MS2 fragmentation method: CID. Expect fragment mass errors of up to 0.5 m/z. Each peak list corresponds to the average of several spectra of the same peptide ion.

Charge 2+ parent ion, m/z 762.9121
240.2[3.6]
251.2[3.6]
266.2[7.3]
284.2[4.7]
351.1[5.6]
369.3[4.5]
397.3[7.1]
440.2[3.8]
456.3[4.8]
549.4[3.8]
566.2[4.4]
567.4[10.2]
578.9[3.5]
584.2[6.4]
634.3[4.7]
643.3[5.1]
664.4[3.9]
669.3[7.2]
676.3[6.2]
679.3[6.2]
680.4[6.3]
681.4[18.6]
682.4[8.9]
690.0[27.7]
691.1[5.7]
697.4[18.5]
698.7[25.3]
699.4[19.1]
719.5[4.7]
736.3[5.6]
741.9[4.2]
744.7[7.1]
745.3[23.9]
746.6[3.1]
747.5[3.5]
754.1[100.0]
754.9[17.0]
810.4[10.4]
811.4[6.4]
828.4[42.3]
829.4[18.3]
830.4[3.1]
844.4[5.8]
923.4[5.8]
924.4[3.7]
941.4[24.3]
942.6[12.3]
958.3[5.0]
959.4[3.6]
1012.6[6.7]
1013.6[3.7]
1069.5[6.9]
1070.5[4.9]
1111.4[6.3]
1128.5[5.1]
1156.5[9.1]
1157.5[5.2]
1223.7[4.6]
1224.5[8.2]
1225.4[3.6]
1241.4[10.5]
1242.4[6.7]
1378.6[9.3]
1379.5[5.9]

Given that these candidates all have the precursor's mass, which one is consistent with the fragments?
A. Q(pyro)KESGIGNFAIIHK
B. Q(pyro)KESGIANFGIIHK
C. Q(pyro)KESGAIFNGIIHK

Answer: C, Q(pyro)KESGAIFNGIIHK. b and y ion matches: 14 for A, 19 for B and 22 for C.

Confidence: 99%
Assigned peaks:
240.2  b2+
266.2  y2-H2O+
284.2  y2+
351.1  b3-H2O+
397.3  y3+
456.3  b4+
549.4  y5-H2O+
566.2  b6-H2O+
567.4  y5+
578.9  y11++
584.2  b6+
643.3  y12++
664.4  y6-NH3+
669.3  a7+
679.3  b7-H2O+
681.4  y6+
682.4  y6+ M+1
690.0  b13++
697.4  b7+
754.1  prec-H2O++
810.4  y7-H2O+
828.4  y7+
829.4  y7+ M+1
844.4  b8+
941.4  y8+ or b9-NH3+
958.3  b9+
959.4  b9+ M+1
1012.6  y9+
1013.6  y9+ M+1
1069.5  y10+
1070.5  y10+ M+1
1111.4  b11-NH3+
1128.5  b11+
1156.5  y11+
1157.5  y11+ M+1
1223.7  b12-H2O+
1224.5  b12-NH3+
1225.4  b12-NH3+ M+1
1241.4  b12+
1242.4  b12+ M+1
1378.6  b13+
1379.5  b13+ M+1